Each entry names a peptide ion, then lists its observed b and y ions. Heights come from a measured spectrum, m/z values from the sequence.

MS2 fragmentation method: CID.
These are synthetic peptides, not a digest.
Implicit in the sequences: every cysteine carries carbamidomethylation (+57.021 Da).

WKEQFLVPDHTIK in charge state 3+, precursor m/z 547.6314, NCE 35
mz:147.113 ab:1 (y1),
mz:158.094 ab:1 (b2^2),
mz:181.126 ab:1 (y3^2),
mz:249.655 ab:9 (y4^2),
mz:260.197 ab:6 (y2),
mz:307.169 ab:1 (y5^2),
mz:315.182 ab:64 (b2),
mz:355.695 ab:372 (y6^2),
mz:360.179 ab:14 (b5^2),
mz:361.245 ab:16 (y3),
mz:405.229 ab:48 (y7^2),
mz:416.721 ab:74 (b6^2),
mz:444.224 ab:135 (b3),
mz:461.771 ab:14 (y8^2),
mz:466.255 ab:131 (b7^2),
mz:498.303 ab:37 (y4),
mz:514.782 ab:7 (b8^2),
mz:572.283 ab:16 (b4),
mz:572.295 ab:16 (b9^2),
mz:599.335 ab:7 (y10^2),
mz:613.330 ab:16 (y5),
mz:663.856 ab:79 (y11^2),
mz:691.349 ab:14 (b11^2),
mz:710.383 ab:1000 (y6),
mz:719.351 ab:43 (b5),
mz:727.904 ab:170 (y12^2),
mz:747.891 ab:50 (b12^2),
mz:809.452 ab:105 (y7),
mz:832.435 ab:131 (b6),
mz:922.536 ab:7 (y8),
mz:931.504 ab:136 (b7),
mz:1069.604 ab:2 (y9),
mz:1143.583 ab:2 (b9)

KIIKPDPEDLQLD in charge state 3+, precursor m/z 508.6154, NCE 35
mz:242.186 ab:4 (b2),
mz:247.129 ab:169 (y2),
mz:290.713 ab:1 (b5^2),
mz:348.226 ab:8 (b6^2),
mz:355.270 ab:25 (b3),
mz:375.187 ab:11 (y3),
mz:461.274 ab:10 (b8^2),
mz:483.365 ab:5 (b4),
mz:488.271 ab:6 (y4),
mz:518.787 ab:26 (b9^2),
mz:575.329 ab:83 (b10^2),
mz:580.418 ab:3 (b5),
mz:585.288 ab:4 (y10^2),
mz:603.298 ab:2 (y5),
mz:639.359 ab:930 (b11^2),
mz:641.830 ab:9 (y11^2),
mz:695.901 ab:1000 (b12^2),
mz:698.372 ab:17 (y12^2),
mz:732.341 ab:1 (y6),
mz:792.498 ab:1 (b7),
mz:829.394 ab:2 (y7),
mz:921.540 ab:1 (b8),
mz:1036.567 ab:7 (b9),
mz:1041.474 ab:1 (y9),
mz:1149.651 ab:1 (b10)

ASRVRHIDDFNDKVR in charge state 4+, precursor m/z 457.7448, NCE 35
mz:137.597 ab:1 (y2^2),
mz:158.092 ab:8 (b3^2),
mz:159.076 ab:3 (b2),
mz:173.108 ab:2 (y4^3),
mz:175.119 ab:74 (y1),
mz:190.787 ab:1 (b5^3),
mz:201.645 ab:46 (y3^2),
mz:211.122 ab:3 (y5^3),
mz:259.158 ab:31 (y4^2),
mz:260.145 ab:1 (y6^3),
mz:274.168 ab:165 (b7^3),
mz:274.187 ab:165 (y2),
mz:285.677 ab:31 (b5^2),
mz:298.487 ab:6 (y7^3),
mz:312.510 ab:19 (b8^3),
mz:315.178 ab:13 (b3),
mz:316.180 ab:48 (y5^2),
mz:350.853 ab:92 (b9^3),
mz:354.207 ab:19 (b6^2),
mz:374.524 ab:7 (y9^3),
mz:389.714 ab:697 (y6^2),
mz:402.282 ab:129 (y3),
mz:410.749 ab:28 (b7^2),
mz:414.246 ab:18 (b4),
mz:420.211 ab:62 (y10^3),
mz:437.890 ab:48 (b11^3),
mz:447.227 ab:73 (y7^2),
mz:468.262 ab:173 (b8^2),
mz:472.244 ab:11 (y11^3),
mz:476.232 ab:64 (b12^3),
mz:504.741 ab:21 (y8^2),
mz:505.267 ab:40 (y12^3),
mz:517.309 ab:340 (y4),
mz:525.776 ab:1000 (b9^2),
mz:551.953 ab:78 (b14^3),
mz:557.301 ab:14 (y13^3),
mz:561.283 ab:27 (y9^2),
mz:570.347 ab:37 (b5),
mz:586.312 ab:28 (y14^3),
mz:599.310 ab:277 (b10^2),
mz:629.812 ab:25 (y10^2),
mz:631.352 ab:54 (y5),
mz:656.331 ab:89 (b11^2),
mz:707.406 ab:5 (b6),
mz:713.845 ab:239 (b12^2),
mz:757.397 ab:2 (y12^2),
mz:777.892 ab:17 (b13^2),
mz:778.421 ab:17 (y6),
mz:820.490 ab:1 (b7),
mz:827.426 ab:4 (b14^2),
mz:835.448 ab:1 (y13^2),
mz:893.448 ab:3 (y7),
mz:1008.474 ab:6 (y8),
mz:1121.559 ab:1 (y9)

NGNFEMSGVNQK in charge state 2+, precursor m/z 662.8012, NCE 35
mz:275.171 ab:53 (y2),
mz:286.115 ab:184 (b3),
mz:382.192 ab:4 (y7^2),
mz:389.214 ab:1000 (y3),
mz:433.183 ab:406 (b4),
mz:488.283 ab:126 (y4),
mz:520.247 ab:23 (y9^2),
mz:545.304 ab:817 (y5),
mz:562.226 ab:225 (b5),
mz:577.269 ab:119 (y10^2),
mz:605.780 ab:104 (y11^2),
mz:632.336 ab:861 (y6),
mz:693.266 ab:158 (b6),
mz:763.377 ab:939 (y7),
mz:780.298 ab:118 (b7),
mz:837.320 ab:37 (b8),
mz:892.419 ab:950 (y8),
mz:936.388 ab:514 (b9),
mz:1039.488 ab:646 (y9),
mz:1050.431 ab:126 (b10),
mz:1153.531 ab:73 (y10),
mz:1178.490 ab:99 (b11),
mz:1210.552 ab:2 (y11)

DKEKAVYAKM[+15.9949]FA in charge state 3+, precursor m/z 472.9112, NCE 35
mz:187.090 ab:29 (b3^2),
mz:237.123 ab:181 (y2),
mz:244.129 ab:98 (b2),
mz:251.137 ab:13 (b4^2),
mz:256.630 ab:54 (y4^2),
mz:286.656 ab:47 (b5^2),
mz:292.149 ab:59 (y5^2),
mz:336.190 ab:498 (b6^2),
mz:373.681 ab:577 (y6^2),
mz:384.159 ab:147 (y3),
mz:417.721 ab:316 (b7^2),
mz:423.215 ab:132 (y7^2),
mz:453.240 ab:235 (b8^2),
mz:458.733 ab:150 (y8^2),
mz:501.267 ab:228 (b4),
mz:512.254 ab:419 (y4),
mz:517.287 ab:154 (b9^2),
mz:522.781 ab:107 (y9^2),
mz:572.304 ab:178 (b5),
mz:583.291 ab:992 (y5),
mz:587.302 ab:918 (y10^2),
mz:590.805 ab:148 (b10^2),
mz:651.350 ab:42 (y11^2),
mz:664.339 ab:564 (b11^2),
mz:671.372 ab:301 (b6),
mz:746.354 ab:1000 (y6),
mz:834.436 ab:42 (b7),
mz:845.423 ab:48 (y7),
mz:905.473 ab:41 (b8),
mz:916.460 ab:43 (y8),
mz:1033.568 ab:60 (b9),
mz:1044.555 ab:2 (y9),
mz:1180.603 ab:1 (b10)

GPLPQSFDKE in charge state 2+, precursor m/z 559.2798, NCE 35
mz:155.081 ab:1 (b2),
mz:268.166 ab:130 (b3),
mz:276.155 ab:41 (y2),
mz:313.145 ab:4 (y5^2),
mz:365.218 ab:4 (b4),
mz:377.174 ab:2 (y6^2),
mz:391.182 ab:29 (y3),
mz:425.701 ab:181 (y7^2),
mz:482.243 ab:150 (y8^2),
mz:485.753 ab:17 (b9^2),
mz:493.277 ab:46 (b5),
mz:530.769 ab:25 (y9^2),
mz:538.251 ab:25 (y4),
mz:580.309 ab:13 (b6),
mz:625.283 ab:79 (y5),
mz:727.377 ab:25 (b7),
mz:753.341 ab:20 (y6),
mz:842.404 ab:83 (b8),
mz:850.394 ab:1000 (y7),
mz:963.478 ab:59 (y8),
mz:970.499 ab:55 (b9)

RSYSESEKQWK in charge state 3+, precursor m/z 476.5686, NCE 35
mz:147.113 ab:80 (y1),
mz:167.100 ab:5 (y2^2),
mz:204.106 ab:6 (b3^2),
mz:231.129 ab:7 (y3^2),
mz:244.140 ab:38 (b2),
mz:295.176 ab:108 (y4^2),
mz:312.143 ab:3 (b5^2),
mz:333.192 ab:163 (y2),
mz:355.659 ab:35 (b6^2),
mz:359.698 ab:35 (y5^2),
mz:403.214 ab:964 (y6^2),
mz:407.204 ab:180 (b3),
mz:420.180 ab:24 (b7^2),
mz:461.251 ab:376 (y3),
mz:467.735 ab:161 (y7^2),
mz:484.228 ab:15 (b8^2),
mz:494.236 ab:230 (b4),
mz:511.251 ab:55 (y8^2),
mz:548.257 ab:298 (b9^2),
mz:589.346 ab:246 (y4),
mz:592.783 ab:48 (y9^2),
mz:623.278 ab:775 (b5),
mz:636.299 ab:99 (y10^2),
mz:641.297 ab:1000 (b10^2),
mz:710.310 ab:131 (b6),
mz:718.388 ab:84 (y5),
mz:805.420 ab:148 (y6),
mz:839.353 ab:240 (b7),
mz:934.463 ab:8 (y7),
mz:967.448 ab:116 (b8),
mz:1021.495 ab:2 (y8),
mz:1095.506 ab:8 (b9),
mz:1184.558 ab:3 (y9),
mz:1281.586 ab:2 (b10)

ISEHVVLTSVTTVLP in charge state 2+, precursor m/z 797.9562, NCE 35
mz:229.155 ab:23 (y2),
mz:328.223 ab:2 (y3),
mz:330.166 ab:1 (b3),
mz:389.727 ab:2 (b7^2),
mz:429.271 ab:7 (y4),
mz:440.250 ab:1 (b8^2),
mz:467.225 ab:2 (b4),
mz:483.766 ab:2 (b9^2),
mz:530.318 ab:13 (y5),
mz:533.301 ab:2 (b10^2),
mz:566.293 ab:26 (b5),
mz:583.824 ab:25 (b11^2),
mz:629.387 ab:5 (y6),
mz:633.377 ab:76 (y12^2),
mz:634.348 ab:67 (b12^2),
mz:683.882 ab:590 (b13^2),
mz:697.898 ab:7 (y13^2),
mz:716.419 ab:18 (y7),
mz:740.424 ab:1000 (b14^2),
mz:778.446 ab:49 (b7),
mz:817.467 ab:11 (y8),
mz:879.493 ab:55 (b8),
mz:930.551 ab:18 (y9),
mz:966.525 ab:15 (b9),
mz:1029.619 ab:8 (y10),
mz:1065.594 ab:19 (b10),
mz:1128.688 ab:2 (y11),
mz:1166.642 ab:43 (b11),
mz:1265.746 ab:20 (y12),
mz:1267.689 ab:25 (b12),
mz:1366.758 ab:290 (b13),
mz:1479.842 ab:62 (b14),
mz:1481.821 ab:1 (y14)

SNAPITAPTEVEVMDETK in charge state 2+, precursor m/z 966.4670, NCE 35
mz:273.119 ab:2 (b3),
mz:370.172 ab:4 (b4),
mz:377.203 ab:4 (y3),
mz:483.256 ab:26 (b5),
mz:492.230 ab:22 (y4),
mz:540.250 ab:1 (y9^2),
mz:584.304 ab:34 (b6),
mz:590.774 ab:2 (y10^2),
mz:623.271 ab:46 (y5),
mz:639.300 ab:10 (y11^2),
mz:655.341 ab:152 (b7),
mz:722.339 ab:30 (y6),
mz:725.343 ab:5 (y13^2),
mz:752.394 ab:3 (b8),
mz:781.885 ab:6 (y14^2),
mz:830.411 ab:619 (y15^2),
mz:851.382 ab:52 (y7),
mz:853.441 ab:5 (b9),
mz:865.930 ab:184 (y16^2),
mz:922.951 ab:3 (y17^2),
mz:950.450 ab:30 (y8),
mz:982.484 ab:8 (b10),
mz:1079.493 ab:14 (y9),
mz:1081.552 ab:22 (b11),
mz:1180.540 ab:13 (y10),
mz:1210.595 ab:17 (b12),
mz:1277.593 ab:1000 (y11),
mz:1309.663 ab:28 (b13),
mz:1348.630 ab:231 (y12),
mz:1440.704 ab:19 (b14),
mz:1449.678 ab:219 (y13),
mz:1555.731 ab:10 (b15),
mz:1562.762 ab:17 (y14),
mz:1659.815 ab:61 (y15),
mz:1684.773 ab:10 (b16),
mz:1730.852 ab:2 (y16),
mz:1785.821 ab:6 (b17)

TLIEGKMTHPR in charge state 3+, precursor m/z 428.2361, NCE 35
mz:175.119 ab:17 (y1),
mz:205.119 ab:3 (y3^2),
mz:215.139 ab:148 (b2),
mz:272.172 ab:40 (y2),
mz:321.163 ab:11 (y5^2),
mz:321.695 ab:6 (b6^2),
mz:328.223 ab:28 (b3),
mz:385.211 ab:28 (y6^2),
mz:387.215 ab:12 (b7^2),
mz:413.721 ab:144 (y7^2),
mz:437.739 ab:5 (b8^2),
mz:457.266 ab:16 (b4),
mz:478.243 ab:149 (y8^2),
mz:506.268 ab:20 (b9^2),
mz:510.278 ab:27 (y4),
mz:514.287 ab:8 (b5),
mz:534.785 ab:1000 (y9^2),
mz:554.795 ab:13 (b10^2),
mz:591.327 ab:111 (y10^2),
mz:641.319 ab:22 (y5),
mz:642.382 ab:14 (b6),
mz:769.414 ab:7 (y6),
mz:773.423 ab:3 (b7),
mz:826.435 ab:2 (y7),
mz:874.470 ab:1 (b8)

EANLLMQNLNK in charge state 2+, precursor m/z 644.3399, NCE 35
mz:201.087 ab:9 (b2),
mz:261.156 ab:105 (y2),
mz:315.130 ab:84 (b3),
mz:374.195 ab:51 (y6^2),
mz:374.240 ab:51 (y3),
mz:428.214 ab:113 (b4),
mz:430.737 ab:5 (y7^2),
mz:487.279 ab:17 (y8^2),
mz:488.283 ab:224 (y4),
mz:541.298 ab:240 (b5),
mz:544.300 ab:104 (y9^2),
mz:579.819 ab:18 (y10^2),
mz:616.341 ab:417 (y5),
mz:672.339 ab:103 (b6),
mz:747.382 ab:1000 (y6),
mz:800.397 ab:69 (b7),
mz:860.466 ab:547 (y7),
mz:914.440 ab:22 (b8),
mz:973.550 ab:79 (y8),
mz:1027.524 ab:106 (b9),
mz:1087.593 ab:54 (y9),
mz:1141.567 ab:67 (b10),
mz:1158.630 ab:3 (y10)

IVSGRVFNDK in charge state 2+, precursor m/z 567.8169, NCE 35
mz:213.160 ab:156 (b2),
mz:257.161 ab:3 (b5^2),
mz:262.140 ab:97 (y2),
mz:300.192 ab:28 (b3),
mz:311.663 ab:1 (y5^2),
mz:357.213 ab:2 (b4),
mz:376.183 ab:118 (y3),
mz:380.229 ab:1 (b7^2),
mz:389.714 ab:2 (y6^2),
mz:418.225 ab:47 (y7^2),
mz:437.251 ab:9 (b8^2),
mz:461.741 ab:769 (y8^2),
mz:494.764 ab:42 (b9^2),
mz:511.275 ab:555 (y9^2),
mz:513.314 ab:95 (b5),
mz:523.251 ab:103 (y4),
mz:612.383 ab:107 (b6),
mz:622.320 ab:54 (y5),
mz:759.451 ab:166 (b7),
mz:778.421 ab:48 (y6),
mz:835.442 ab:85 (y7),
mz:873.494 ab:188 (b8),
mz:922.474 ab:1000 (y8),
mz:988.521 ab:427 (b9),
mz:1021.543 ab:54 (y9)